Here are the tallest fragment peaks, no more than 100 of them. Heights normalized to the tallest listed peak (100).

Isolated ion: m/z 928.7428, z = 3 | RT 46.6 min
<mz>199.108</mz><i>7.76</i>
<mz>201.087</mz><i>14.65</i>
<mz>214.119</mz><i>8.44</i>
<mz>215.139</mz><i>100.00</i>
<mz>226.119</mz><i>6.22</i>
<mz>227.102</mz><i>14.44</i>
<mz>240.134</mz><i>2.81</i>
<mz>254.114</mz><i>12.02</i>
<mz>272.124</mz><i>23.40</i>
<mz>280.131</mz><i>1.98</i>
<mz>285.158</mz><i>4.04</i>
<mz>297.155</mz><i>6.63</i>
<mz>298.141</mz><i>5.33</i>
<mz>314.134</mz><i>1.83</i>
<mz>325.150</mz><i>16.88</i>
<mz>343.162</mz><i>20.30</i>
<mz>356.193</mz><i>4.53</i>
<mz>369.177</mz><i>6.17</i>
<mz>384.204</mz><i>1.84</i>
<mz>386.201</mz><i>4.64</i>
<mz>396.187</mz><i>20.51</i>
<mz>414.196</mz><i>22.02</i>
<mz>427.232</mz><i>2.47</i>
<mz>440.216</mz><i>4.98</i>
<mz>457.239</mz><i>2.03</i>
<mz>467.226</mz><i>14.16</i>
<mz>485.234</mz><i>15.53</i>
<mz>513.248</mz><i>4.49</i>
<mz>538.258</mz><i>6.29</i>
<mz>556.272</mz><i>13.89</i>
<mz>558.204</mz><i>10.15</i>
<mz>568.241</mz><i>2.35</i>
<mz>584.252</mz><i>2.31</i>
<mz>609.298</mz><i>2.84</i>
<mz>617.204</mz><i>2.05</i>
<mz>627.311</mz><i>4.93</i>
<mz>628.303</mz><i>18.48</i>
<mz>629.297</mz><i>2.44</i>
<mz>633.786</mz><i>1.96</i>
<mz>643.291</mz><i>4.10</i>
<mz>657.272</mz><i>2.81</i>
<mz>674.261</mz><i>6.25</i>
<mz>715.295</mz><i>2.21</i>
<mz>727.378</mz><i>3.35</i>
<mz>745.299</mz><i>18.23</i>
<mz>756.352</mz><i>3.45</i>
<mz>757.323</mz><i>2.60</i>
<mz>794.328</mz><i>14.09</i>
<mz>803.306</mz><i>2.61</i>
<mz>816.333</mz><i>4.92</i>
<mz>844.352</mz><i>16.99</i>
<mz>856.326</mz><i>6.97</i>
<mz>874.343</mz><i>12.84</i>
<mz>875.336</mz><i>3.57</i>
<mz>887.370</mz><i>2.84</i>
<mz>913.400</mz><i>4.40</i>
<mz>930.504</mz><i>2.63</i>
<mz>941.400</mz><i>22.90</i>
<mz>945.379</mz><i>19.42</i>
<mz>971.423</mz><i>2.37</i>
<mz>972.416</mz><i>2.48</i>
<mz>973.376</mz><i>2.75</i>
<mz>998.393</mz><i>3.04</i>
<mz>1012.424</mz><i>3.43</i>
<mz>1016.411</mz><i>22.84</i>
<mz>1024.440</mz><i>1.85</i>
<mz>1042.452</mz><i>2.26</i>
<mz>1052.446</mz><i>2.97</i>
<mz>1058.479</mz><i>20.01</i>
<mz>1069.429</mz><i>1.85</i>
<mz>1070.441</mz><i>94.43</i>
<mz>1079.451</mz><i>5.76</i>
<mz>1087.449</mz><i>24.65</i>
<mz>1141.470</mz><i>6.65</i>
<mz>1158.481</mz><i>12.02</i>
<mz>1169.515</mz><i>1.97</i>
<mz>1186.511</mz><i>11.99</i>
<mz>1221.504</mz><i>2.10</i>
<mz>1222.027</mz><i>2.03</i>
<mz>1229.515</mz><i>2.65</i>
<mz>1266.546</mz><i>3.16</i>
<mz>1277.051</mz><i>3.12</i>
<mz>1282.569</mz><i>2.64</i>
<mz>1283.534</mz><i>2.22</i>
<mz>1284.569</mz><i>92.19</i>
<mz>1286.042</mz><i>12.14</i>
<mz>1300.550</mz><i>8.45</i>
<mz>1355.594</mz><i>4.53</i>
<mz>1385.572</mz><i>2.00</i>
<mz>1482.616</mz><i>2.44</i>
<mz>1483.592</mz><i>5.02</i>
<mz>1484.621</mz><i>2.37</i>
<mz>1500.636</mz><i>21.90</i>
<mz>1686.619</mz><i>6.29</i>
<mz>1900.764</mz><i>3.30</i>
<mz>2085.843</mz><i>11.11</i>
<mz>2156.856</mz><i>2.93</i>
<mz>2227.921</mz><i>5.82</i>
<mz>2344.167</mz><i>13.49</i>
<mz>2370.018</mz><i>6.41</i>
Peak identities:
215.14	y2
628.30	y5
727.38	y6
1058.48	y9
1284.57	y11
1355.59	y12
1900.76	y17
1079.45	y19²⁺
201.09	b2
272.12	b3
343.16	b4
414.20	b5
485.23	b6
556.27	b7
627.31	b8
756.35	b9
1300.55	b14
715.30	b15²⁺
1500.64	b16
1169.52	y10-H2O
1266.55	y11-H2O
633.79	y11-H2O²⁺
1141.47	y21-H2O²⁺
254.11	b3-H2O
325.15	b4-H2O
396.19	b5-H2O
467.23	b6-H2O
538.26	b7-H2O
609.30	b8-H2O
1282.57	b14-H2O
1283.53	b14-NH3
1482.62	b16-H2O
1483.59	b16-NH3
1070.44	b22-NH3²⁺
1277.05	b25-NH3²⁺
386.20	a5
457.24	a6
199.11	internal PE-CO
214.12	internal AAA
227.10	internal PE
280.13	internal EAP-H2O
298.14	internal EAP
314.13	internal PES
384.20	internal VHF
513.25	internal VHFE
558.20	internal PESED
657.27	internal PESEDV
Candidate sequences:
* EAAAAAAAEKGEDDEAPESEDVHFEPV (confidence 0.99)
Theoretical neutral mass: 2783.2046 Da; Backbone bonds with an ion: 16 of 26; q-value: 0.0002; Protein: RanBD1 domain-containing protein (SMACR_01879, A0A8S8ZYP0); Location: 67-93

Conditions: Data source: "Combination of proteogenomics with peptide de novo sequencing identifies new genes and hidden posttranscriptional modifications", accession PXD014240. Organism of origin: Sordaria macrospora. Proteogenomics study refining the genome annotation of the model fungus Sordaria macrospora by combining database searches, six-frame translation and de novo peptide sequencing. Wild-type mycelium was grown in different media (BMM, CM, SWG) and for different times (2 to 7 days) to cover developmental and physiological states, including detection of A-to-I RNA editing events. Recorded for this sample: strain: R19027 (wild type); genotype: wild type; genome: PRJNA391581; material: mycelium; time: 7 days; medium: BMM liquid medium; method: trypsin digestion, pH 8. Digestion was done with trypsin.